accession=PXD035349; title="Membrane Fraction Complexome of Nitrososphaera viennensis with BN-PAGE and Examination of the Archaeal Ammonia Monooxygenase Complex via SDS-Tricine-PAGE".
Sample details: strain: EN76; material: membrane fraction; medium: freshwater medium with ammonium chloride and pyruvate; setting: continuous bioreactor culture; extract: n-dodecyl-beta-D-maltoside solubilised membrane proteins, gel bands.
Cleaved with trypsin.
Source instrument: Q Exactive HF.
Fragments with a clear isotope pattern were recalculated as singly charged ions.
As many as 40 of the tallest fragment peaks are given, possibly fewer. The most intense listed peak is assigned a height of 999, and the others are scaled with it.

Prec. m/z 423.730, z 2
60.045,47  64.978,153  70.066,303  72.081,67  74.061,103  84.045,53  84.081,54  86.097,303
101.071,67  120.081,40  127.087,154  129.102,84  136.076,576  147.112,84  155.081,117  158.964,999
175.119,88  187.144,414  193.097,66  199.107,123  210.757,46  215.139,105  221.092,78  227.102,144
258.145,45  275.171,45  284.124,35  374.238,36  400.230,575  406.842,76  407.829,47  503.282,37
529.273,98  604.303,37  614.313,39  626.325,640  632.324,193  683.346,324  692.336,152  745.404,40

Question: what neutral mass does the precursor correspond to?
845.445 Da = 2 × (m/z − 1.00728).

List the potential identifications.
{"TLEEVQK": "very strong, 99%"}

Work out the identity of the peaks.
72.081: Imm-V
74.061: a_1
84.045: Imm-E-H2O
84.081: Imm-K-NH3
86.097: Imm-L/I
101.071: Imm-Q
129.102: y_1-H2O
147.112: y_1
187.144: a_2
215.139: b_2
258.145: y_2-NH3
275.171: y_2
374.238: y_3
503.282: y_4
614.313: y_5-H2O
632.324: y_5
745.404: y_6

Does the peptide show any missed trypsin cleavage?
No, none.

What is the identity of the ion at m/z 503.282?
The peak at m/z 503.282 is assigned to y_4, which represents the last 4 residues (EVQK), charge 1+.

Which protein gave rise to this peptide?
Putative exported polysaccharide deacetylase family protein (NVIE_023910, A0A060HU64), residues 110 to 116.

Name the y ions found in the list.
y1, y2, y3, y4, y5 and y6.